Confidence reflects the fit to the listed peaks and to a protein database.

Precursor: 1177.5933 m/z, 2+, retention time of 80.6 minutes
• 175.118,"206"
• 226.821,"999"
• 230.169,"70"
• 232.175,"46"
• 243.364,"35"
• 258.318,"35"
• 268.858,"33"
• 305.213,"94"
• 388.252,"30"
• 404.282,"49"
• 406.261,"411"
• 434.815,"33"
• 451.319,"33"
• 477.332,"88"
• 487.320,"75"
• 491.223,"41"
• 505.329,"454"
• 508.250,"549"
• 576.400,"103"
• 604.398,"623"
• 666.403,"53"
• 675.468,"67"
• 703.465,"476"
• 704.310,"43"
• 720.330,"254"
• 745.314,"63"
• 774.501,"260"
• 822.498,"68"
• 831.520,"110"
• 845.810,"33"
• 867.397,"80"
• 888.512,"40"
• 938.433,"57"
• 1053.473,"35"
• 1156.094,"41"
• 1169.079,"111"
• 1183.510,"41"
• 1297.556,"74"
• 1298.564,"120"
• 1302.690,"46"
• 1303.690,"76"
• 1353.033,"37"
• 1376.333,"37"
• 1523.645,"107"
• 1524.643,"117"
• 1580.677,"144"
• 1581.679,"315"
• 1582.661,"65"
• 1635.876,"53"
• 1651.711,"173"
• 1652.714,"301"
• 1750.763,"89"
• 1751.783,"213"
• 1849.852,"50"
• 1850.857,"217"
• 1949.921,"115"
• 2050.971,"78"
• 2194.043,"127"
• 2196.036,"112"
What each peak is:
175.118 y1
508.250 y4
720.330 y6
867.397 y7
938.433 y8
1183.510 y10
1297.556 y11
1523.645 y13
1580.677 y14
1651.711 y15
1750.763 y16
1849.852 y17
406.261 b1
505.329 b2
604.398 b3
703.465 b4
774.501 b5
831.520 b6
1302.690 b10
491.223 y4-17
487.320 b2-18
477.332 a2
576.400 a3
675.468 a4
1169.079 precursor-17^2
305.213 whole tag
1524.643 y13 13C
1652.714 y15 13C
What it could be:
* [TMTpro]-TVVVAGPENMNAFPDFADR (confidence 99%)
PTMs: a TMTpro tag on the N-terminus; Intensity explained: 61%; Organism: Bdellovibrio bacteriovorus; Observed mass: 2353.172 Da

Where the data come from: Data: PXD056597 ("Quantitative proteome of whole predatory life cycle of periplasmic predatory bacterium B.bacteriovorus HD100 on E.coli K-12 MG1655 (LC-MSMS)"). Taxonomy: Bdellovibrio bacteriovorus HD100. Experimental condition: strain: HD100 and K-12 MG1655; material: cell pellet; genotype: wild type; medium: Ca/HEPES buffer. Digestion of the proteins employed trypsin. Analysis was carried out on Orbitrap Fusion Lumos.